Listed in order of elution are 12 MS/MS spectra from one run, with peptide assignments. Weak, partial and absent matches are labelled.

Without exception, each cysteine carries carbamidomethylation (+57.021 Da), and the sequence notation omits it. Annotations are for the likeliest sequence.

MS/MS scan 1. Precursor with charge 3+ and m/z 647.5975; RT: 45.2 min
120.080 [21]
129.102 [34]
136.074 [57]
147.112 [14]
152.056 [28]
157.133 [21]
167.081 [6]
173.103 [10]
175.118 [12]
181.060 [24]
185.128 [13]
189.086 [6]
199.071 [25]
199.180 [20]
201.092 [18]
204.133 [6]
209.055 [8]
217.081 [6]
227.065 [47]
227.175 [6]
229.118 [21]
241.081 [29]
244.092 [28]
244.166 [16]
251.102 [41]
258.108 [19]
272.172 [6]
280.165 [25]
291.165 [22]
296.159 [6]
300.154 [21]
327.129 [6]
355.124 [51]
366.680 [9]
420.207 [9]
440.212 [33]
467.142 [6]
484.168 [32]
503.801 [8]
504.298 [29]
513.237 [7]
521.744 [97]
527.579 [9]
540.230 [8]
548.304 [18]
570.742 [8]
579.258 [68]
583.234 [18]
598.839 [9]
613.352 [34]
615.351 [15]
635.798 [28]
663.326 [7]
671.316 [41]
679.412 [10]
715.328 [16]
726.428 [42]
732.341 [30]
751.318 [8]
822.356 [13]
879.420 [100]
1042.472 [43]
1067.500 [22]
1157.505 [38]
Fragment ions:
imm. F 120.080
y_1-H2O 129.102
imm. Y 136.074
y_1 147.112
int(AL-CO) 157.133
int(AL) 185.128
y_2 204.133
a_2 217.081
b_2-H2O 227.065
int(LD) 229.118
int(DQ) 244.092
int(QE) 258.108
y_3 291.165
int(ALD) 300.154
b_3-H2O 355.124
y_7-H3PO4++ 366.680
y_4 420.207
y_8-H3PO4++ 440.212
b_4-H2O 484.168
y_9-H3PO4++ 521.744
y_5 548.304
y_10-H3PO4++ 579.258
y_11-H3PO4++ 635.798
y_6 663.326
y_12-H3PO4++ 671.316
y_8-H3PO4 879.420
y_9-H3PO4 1042.472
y_10-H3PO4 1157.505
Call: EDQEALDYFS[Phospho]DKESGK (secure, 99%)
Precursor mass error: -0.9 ppm
Taxon: Homo sapiens
Precursor neutral mass: 1939.771 Da
Specificity: one end was not made by the enzyme
Stretches of unproven order: E1-S10

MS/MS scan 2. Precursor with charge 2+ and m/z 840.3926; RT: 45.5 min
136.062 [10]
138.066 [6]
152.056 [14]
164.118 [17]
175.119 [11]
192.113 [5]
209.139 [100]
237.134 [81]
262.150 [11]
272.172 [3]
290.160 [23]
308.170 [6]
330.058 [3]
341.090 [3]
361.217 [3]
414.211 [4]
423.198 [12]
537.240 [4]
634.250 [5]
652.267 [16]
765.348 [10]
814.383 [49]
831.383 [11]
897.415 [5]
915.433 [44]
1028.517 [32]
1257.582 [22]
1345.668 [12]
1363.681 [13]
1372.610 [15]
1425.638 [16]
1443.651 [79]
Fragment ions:
y_1 175.119
a_2 209.139
b_2 237.134
y_2 262.150
b_3-H2O 290.160
b_3 308.170
int(PY[Phospho]) 341.090
y_3 361.217
b_4 423.198
b_5 537.240
b_6-H2O 634.250
b_6 652.267
b_7 765.348
y_6 814.383
prec-H2O++ 831.383
y_7-H2O 897.415
y_7 915.433
y_8 1028.517
y_10 1257.582
y_11 1372.610
y_12-H2O 1425.638
y_12 1443.651
Call: HVADNDITPY[Phospho]LVSR (secure, 99%)
Precursor mass error: -0.6 ppm
Taxon: Homo sapiens
Precursor neutral mass: 1678.771 Da
Specificity: one end was not made by the enzyme
Stretches of unproven order: H1-V2, P9-L11

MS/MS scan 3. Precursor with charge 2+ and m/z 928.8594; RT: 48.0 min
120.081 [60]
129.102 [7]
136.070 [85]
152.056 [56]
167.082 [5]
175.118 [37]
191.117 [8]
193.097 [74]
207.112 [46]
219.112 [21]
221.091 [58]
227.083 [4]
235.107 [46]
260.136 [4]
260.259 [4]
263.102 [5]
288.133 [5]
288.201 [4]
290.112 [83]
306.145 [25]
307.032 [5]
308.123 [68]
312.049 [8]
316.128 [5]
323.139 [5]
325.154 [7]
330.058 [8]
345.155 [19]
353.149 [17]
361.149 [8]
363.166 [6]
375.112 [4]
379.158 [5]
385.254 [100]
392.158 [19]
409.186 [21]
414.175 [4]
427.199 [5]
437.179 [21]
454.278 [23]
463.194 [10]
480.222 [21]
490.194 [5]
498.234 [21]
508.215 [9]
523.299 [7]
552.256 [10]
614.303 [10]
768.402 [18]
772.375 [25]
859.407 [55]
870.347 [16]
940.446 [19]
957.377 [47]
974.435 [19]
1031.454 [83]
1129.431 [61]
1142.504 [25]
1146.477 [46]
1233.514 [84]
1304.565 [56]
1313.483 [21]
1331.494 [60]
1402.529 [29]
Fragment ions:
imm. F 120.081
y_1 175.118
int(FA-CO) 191.117
a_2 193.097
int(SF-CO) 207.112
int(FA) 219.112
b_2 221.091
int(SF) 235.107
int(SFA-H2O) 288.133
y_2 288.201
b_3-H2O 290.112
int(SFA) 306.145
b_3 308.123
int(SDGD) 375.112
y_3 385.254
b_4-H2O 437.179
y_4-H3PO4 454.278
b_5-H2O 508.215
y_4 552.256
y_5-H3PO4 614.303
y_7-H3PO4 772.375
y_8-H3PO4 859.407
y_7 870.347
y_8 957.377
y_9-H3PO4 974.435
y_10-H3PO4 1031.454
y_10 1129.431
y_11-H3PO4 1146.477
y_12-H3PO4 1233.514
y_12-H2O 1313.483
y_12 1331.494
y_13 1402.529
Call: GYSFASDGDSGTCS[Phospho]PLR (secure, 99%)
Precursor mass error: -2.2 ppm
Taxon: Homo sapiens
Precursor neutral mass: 1855.704 Da
Specificity: one end was not made by the enzyme
Stretches of unproven order: G1-Y2, S6-D7, G8-D9, G11-C13

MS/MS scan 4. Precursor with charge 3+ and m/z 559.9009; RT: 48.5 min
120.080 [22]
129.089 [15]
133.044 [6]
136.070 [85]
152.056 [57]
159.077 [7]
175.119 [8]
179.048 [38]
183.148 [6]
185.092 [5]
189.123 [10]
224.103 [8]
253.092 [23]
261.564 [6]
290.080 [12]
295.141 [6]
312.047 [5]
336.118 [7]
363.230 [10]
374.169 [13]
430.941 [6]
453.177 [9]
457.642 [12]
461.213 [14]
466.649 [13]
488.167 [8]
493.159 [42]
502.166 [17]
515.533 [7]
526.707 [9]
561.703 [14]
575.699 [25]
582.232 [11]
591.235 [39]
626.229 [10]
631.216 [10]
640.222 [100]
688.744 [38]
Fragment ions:
imm. F 120.080
int(SA) 159.077
y_2 189.123
b_2 253.092
int(FEP) 374.169
b_10-H3PO4++ 453.177
b_9-H2O++ 457.642
b_9++ 466.649
b_10-H2O++ 493.159
b_10++ 502.166
b_11-H3PO4++ 526.707
b_11++ 575.699
b_12-H3PO4++ 591.235
b_12-H2O++ 631.216
b_12++ 640.222
b_13++ 688.744
Call: HDS[Phospho]SGSGHSAFEPLVA (outside chance, 30%) / HDSS[Phospho]GSGHSAFEPLVA (outside chance, 25%) / HDSSGS[Phospho]GHSAFEPLVA (outside chance, 20%) / HDSSGSGHS[Phospho]AFEPLVA (outside chance, 10%)
The site of the modification is ambiguous.
Precursor neutral mass: 1676.681 Da

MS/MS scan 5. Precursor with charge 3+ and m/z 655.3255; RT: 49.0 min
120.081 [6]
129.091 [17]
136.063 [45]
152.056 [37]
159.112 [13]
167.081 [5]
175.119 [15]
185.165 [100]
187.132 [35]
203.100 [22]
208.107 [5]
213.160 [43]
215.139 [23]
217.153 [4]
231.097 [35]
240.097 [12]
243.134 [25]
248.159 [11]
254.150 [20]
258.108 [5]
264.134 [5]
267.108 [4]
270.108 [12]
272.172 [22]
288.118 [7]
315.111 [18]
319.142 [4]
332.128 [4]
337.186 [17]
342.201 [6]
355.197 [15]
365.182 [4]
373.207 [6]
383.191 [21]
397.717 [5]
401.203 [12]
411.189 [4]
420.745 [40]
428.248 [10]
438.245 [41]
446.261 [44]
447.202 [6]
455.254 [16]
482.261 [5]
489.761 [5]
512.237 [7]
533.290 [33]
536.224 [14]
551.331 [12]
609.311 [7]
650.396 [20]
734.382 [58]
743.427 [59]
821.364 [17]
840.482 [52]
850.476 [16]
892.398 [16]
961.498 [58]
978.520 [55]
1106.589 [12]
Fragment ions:
a_2 185.165
b_2 213.160
y_2 248.159
int(EGT-H2O) 270.108
int(EGT) 288.118
b_3 342.201
int(LEGT) 401.203
y_8++ 420.745
y_4-H2O 428.248
y_4 446.261
y_9-H3PO4++ 455.254
b_5-H2O 482.261
y_5 533.290
y_14-H3PO4++ 734.382
y_7 743.427
y_8 840.482
Call: VLEGTIEQSS[Phospho]PPLSPTTK (probable, 90%) / VLEGTIEQS[Phospho]SPPLSPTTK (outside chance, 5%)
The site of the modification is ambiguous.
Precursor mass error: -0.2 ppm
Taxon: Homo sapiens
Precursor neutral mass: 1962.955 Da
Specificity: one end was not made by the enzyme
Stretches of unproven order: V1-L2, G4-S10, P12-L13, P15-T16, T17-K18

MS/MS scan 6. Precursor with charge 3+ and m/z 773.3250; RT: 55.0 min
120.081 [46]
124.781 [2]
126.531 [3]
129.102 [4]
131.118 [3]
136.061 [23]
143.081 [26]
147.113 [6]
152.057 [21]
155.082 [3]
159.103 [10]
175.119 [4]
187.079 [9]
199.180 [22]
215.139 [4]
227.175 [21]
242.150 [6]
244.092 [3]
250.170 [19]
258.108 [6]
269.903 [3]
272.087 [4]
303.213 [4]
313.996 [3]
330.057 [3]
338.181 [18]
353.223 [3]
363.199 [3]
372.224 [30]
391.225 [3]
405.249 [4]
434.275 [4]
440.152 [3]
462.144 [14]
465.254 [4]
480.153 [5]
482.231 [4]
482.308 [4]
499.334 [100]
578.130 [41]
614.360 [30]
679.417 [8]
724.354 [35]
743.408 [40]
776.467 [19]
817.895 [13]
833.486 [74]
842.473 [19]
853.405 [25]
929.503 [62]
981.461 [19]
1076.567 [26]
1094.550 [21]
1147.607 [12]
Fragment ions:
imm. F 120.081
y_1-H2O 129.102
b_2 143.081
y_1 147.113
int(AGD) 244.092
y_4++ 250.170
int(ADA) 258.108
y_2 303.213
y_6-H2O++ 363.199
y_8++ 465.254
y_4-NH3 482.308
y_4 499.334
y_5 614.360
y_6 743.408
y_14++ 817.895
y_7 842.473
y_8 929.503
y_9 1076.567
y_10 1147.607
Call: AAGDS[Phospho]DSWDADAFSVEDPVRK (favoured, 70%) / AAGDSDS[Phospho]WDADAFSVEDPVRK (outside chance, 30%)
The site of the modification is ambiguous.
Taxon: Homo sapiens
Precursor neutral mass: 2316.953 Da

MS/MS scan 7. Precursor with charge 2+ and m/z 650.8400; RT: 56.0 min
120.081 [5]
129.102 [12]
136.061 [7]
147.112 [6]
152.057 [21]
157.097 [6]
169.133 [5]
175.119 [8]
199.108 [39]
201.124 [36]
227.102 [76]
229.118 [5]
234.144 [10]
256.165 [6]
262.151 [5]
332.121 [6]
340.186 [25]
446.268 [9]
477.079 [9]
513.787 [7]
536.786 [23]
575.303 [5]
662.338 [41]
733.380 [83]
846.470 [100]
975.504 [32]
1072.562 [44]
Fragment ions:
y_1 175.119
int(PE-CO) 199.108
a_2 201.124
int(PE) 227.102
b_2 229.118
y_2 262.151
int(IPE) 340.186
y_4 446.268
y_10++ 536.786
y_6 662.338
y_7 733.380
y_8 846.470
y_9 975.504
y_10 1072.562
Call: DIPEIASEALSR (secure, 99%)
Precursor mass error: -1.2 ppm
Taxon: Homo sapiens
Precursor neutral mass: 1299.665 Da
Specificity: one end was not made by the enzyme
Stretches of unproven order: D1-I2, S7-E8, A9-L10

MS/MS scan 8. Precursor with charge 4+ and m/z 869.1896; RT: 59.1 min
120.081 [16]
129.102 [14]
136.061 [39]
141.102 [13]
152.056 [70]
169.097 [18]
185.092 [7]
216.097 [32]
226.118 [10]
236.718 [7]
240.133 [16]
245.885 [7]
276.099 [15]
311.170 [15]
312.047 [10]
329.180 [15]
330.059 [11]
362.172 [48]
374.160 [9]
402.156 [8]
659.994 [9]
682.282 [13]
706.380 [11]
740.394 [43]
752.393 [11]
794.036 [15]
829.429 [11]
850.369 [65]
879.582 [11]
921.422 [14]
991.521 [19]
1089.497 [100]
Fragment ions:
imm. F 120.081
y_1-H2O 129.102
int(AP-CO) 141.102
int(AP) 169.097
int(PS) 185.092
b_2 216.097
int(APA) 240.133
b_3-H2O 311.170
b_3 329.180
y_6 682.282
b_13++ 706.380
y_8-H3PO4 752.393
y_8 850.369
b_8 879.582
y_9 921.422
y_11-H3PO4 991.521
y_11 1089.497
Call: SQLLVKPISADQMFVSAPVNSTAPAAPAPSSS[Phospho]PK (uncertain, 40%) / SQLLVKPISADQMFVSAPVNSTAPAAPAPSS[Phospho]SPK (outside chance, 10%) / SQLLVKPISADQMFVSAPVNSTAPAAPAPS[Phospho]SSPK (outside chance, 5%)
The site of the modification is ambiguous.
Precursor neutral mass: 3472.729 Da

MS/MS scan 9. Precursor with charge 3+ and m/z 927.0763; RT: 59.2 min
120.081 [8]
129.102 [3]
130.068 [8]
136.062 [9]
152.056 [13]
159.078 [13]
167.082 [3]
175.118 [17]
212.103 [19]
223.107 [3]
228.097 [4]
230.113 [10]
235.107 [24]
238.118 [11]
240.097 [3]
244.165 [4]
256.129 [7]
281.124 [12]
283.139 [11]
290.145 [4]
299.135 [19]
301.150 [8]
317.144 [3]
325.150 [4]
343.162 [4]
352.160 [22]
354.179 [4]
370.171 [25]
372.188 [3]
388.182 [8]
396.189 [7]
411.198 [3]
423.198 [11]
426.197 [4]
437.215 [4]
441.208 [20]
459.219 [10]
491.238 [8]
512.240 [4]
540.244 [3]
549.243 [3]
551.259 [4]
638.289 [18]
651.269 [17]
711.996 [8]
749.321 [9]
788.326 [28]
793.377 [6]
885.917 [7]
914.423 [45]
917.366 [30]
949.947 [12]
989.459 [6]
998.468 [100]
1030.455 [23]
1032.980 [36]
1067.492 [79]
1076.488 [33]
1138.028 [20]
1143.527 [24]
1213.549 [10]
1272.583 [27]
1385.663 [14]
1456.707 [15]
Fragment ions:
b_2 159.078
y_1 175.118
b_3-H2O 212.103
b_3 230.113
int(PAGG) 283.139
b_4-H2O 299.135
int(ASAA) 301.150
b_4 317.144
b_5-H2O 370.171
b_5 388.182
int(PAGGGA) 411.198
b_6-H2O 441.208
b_6 459.219
y_4 491.238
b_7-H2O 512.240
y_5 651.269
y_6 788.326
y_13++ 793.377
y_16++ 885.917
y_17++ 914.423
y_7 917.366
y_18++ 949.947
y_19-H2O++ 989.459
y_19++ 998.468
y_8 1030.455
y_20-H3PO4++ 1032.980
y_21-H3PO4++ 1076.488
y_9 1143.527
y_10 1272.583
y_11 1385.663
y_12 1456.707
Call: ASASAAASS[Phospho]PAGGGAEALELLEHCGVCR (secure, 98%)
Precursor mass error: -1.1 ppm
Taxon: Homo sapiens
Precursor neutral mass: 2778.207 Da
Specificity: one end was not made by the enzyme
Stretches of unproven order: A1-S2, A7-S9, G13-A15, G25-C27

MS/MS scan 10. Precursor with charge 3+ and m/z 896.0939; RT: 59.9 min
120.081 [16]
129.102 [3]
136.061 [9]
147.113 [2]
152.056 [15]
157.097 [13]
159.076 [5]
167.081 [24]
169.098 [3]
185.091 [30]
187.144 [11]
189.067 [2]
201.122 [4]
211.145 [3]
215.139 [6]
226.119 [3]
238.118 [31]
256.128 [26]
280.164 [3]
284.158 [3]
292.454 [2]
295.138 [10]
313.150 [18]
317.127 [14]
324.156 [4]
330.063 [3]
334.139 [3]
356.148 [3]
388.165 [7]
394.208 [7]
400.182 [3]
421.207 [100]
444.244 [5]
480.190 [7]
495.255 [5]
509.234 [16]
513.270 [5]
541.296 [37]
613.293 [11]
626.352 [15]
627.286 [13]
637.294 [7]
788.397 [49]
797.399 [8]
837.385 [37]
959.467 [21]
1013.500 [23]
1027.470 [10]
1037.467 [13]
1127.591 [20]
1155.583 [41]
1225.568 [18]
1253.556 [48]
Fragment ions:
imm. F 120.081
b_2 189.067
int(APS-H2O) 238.118
int(APS) 256.128
int(VPS) 284.158
int(PSQ-H2O) 295.138
int(PSQ) 313.150
b_3 317.127
y_3 324.156
b_4 388.165
int(PPAQ) 394.208
int(PSQS) 400.182
y_4 421.207
int(PPAQD) 509.234
int(PSQSLL) 626.352
int(PPAQDQ) 637.294
y_15-H3PO4++ 788.397
y_15++ 837.385
b_10 1013.500
y_9 1037.467
b_23++ 1225.568
Call: MGQAPSQSLLPPAQDQPRS[Phospho]PVPSAF (probable, 90%)
Precursor mass error: -0.9 ppm
Taxon: Homo sapiens
Precursor neutral mass: 2685.260 Da
Specificity: one end was not made by the enzyme
Stretches of unproven order: M1-G2, P5-L10, P11-Q16, P17-V21, A24-F25

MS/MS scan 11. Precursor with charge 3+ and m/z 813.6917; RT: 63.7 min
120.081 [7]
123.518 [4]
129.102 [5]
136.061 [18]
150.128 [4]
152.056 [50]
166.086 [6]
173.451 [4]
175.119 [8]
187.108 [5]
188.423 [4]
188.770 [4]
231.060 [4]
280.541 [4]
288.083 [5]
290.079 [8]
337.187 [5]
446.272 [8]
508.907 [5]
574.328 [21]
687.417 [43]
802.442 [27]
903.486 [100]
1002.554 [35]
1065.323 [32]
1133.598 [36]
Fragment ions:
y_1 175.119
b_2 231.060
b_3 288.083
y_4 446.272
y_5 574.328
y_6 687.417
y_7 802.442
y_8 903.486
y_9 1002.554
b_9 1065.323
y_10 1133.598
Call: DN[Deamidated]GDVCQDCIQMVTDIQTAVR (probable, 95%)
Precursor mass error: +0.8 ppm
Taxon: Homo sapiens
Precursor neutral mass: 2438.053 Da
Stretches of unproven order: D1-N2, D4-C9, I10-Q11, T18-V20

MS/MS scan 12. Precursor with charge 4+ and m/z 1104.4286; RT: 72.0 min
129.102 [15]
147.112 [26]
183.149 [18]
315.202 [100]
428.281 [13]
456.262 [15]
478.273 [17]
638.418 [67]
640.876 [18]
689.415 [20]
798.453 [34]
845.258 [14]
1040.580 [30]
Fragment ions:
y_1-H2O 129.102
y_1 147.112
y_3 315.202
y_4 428.281
b_4 478.273
y_6 638.418
y_7 798.453
y_9 1040.580
Call: HQIVTMS[Phospho]NDVSEEES[Phospho]EEEEEDS[Phospho]DEEEVELCPILPAK (outside chance, 10%) / HQIVTMS[Phospho]NDVS[Phospho]EEES[Phospho]EEEEEDSDEEEVELCPILPAK (outside chance, 10%) / HQIVTMS[Phospho]NDVS[Phospho]EEESEEEEEDS[Phospho]DEEEVELCPILPAK (outside chance, 10%) / HQIVTMSNDVS[Phospho]EEES[Phospho]EEEEEDS[Phospho]DEEEVELCPILPAK (outside chance, 5%)
The site of the modification is ambiguous.
Precursor neutral mass: 4413.685 Da

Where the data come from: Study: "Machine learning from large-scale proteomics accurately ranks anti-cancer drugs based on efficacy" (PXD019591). The sample comes from Homo sapiens. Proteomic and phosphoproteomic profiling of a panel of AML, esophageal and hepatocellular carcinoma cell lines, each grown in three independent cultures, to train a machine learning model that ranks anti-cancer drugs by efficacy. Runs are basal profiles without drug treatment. The sample: material: cancer cell line. Enzymatic digestion was performed using trypsin. The measurements were made on Q Exactive Plus.